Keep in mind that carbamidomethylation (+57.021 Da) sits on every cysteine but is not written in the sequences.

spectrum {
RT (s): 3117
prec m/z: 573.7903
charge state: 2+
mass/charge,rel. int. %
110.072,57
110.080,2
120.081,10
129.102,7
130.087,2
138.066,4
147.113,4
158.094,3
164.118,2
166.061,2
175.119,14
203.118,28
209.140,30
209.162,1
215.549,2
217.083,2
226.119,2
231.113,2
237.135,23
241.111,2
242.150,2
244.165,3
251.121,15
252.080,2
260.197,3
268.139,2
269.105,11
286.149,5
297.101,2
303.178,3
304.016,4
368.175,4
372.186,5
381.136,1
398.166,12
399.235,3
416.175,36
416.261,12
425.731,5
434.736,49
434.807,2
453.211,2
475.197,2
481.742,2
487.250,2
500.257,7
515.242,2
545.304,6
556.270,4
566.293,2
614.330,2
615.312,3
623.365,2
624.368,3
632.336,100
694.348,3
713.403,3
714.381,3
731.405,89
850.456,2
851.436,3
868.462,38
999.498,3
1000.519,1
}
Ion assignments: y1 +R = 175.119; y2 +Q = 303.178; y3 +L = 416.261; y4 +E = 545.304; y5 +S = 632.336; y6 +V = 731.405; y7 +H = 868.462; y7^2 = 434.736; y8 +M = 999.498; y8^2 = 500.257; b3 +FMH = 416.175; b4 +V = 515.242; y1-NH3 = 158.094; y2-NH3 = 286.149; y3-NH3 = 399.235; y5-H2O = 614.330; y5-NH3 = 615.312; y6-NH3 = 714.381; y7-H2O = 850.456; y7-NH3 = 851.436; y7-H2O^2 = 425.731; b3-H2O = 398.166; a2 = 251.121; a4 = 487.250; int(HV-CO) = 209.140; int(SE) = 217.083; int(HV) = 237.135; int(MH-CO) = 241.111; int(LQ) = 242.150; int(MH) = 269.105; int(MHV) = 368.175; int(HVSE) = 453.211; imm. H = 110.072; imm. F = 120.081
Candidate: FMHVSELQR
How sure: 0.99
Chemical formula: C50H79N15O14S
Calculated monoisotopic mass: 1145.5652 Da
Mass error: +0.8 ppm
Protein: UDP-N-acetylglucosamine 1-carboxyvinyltransferase (murA, A0AAI8MMJ4)
Taxon: Helicobacter cinaedi

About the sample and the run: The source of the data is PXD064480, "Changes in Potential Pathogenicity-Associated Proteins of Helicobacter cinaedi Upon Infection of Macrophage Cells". Source species: Helicobacter cinaedi CCUG 18818 = ATCC BAA-847. The sample: strain: ATCC BAA-847. For digestion, trypsin was used. What were the spectra measured on? Q Exactive HF.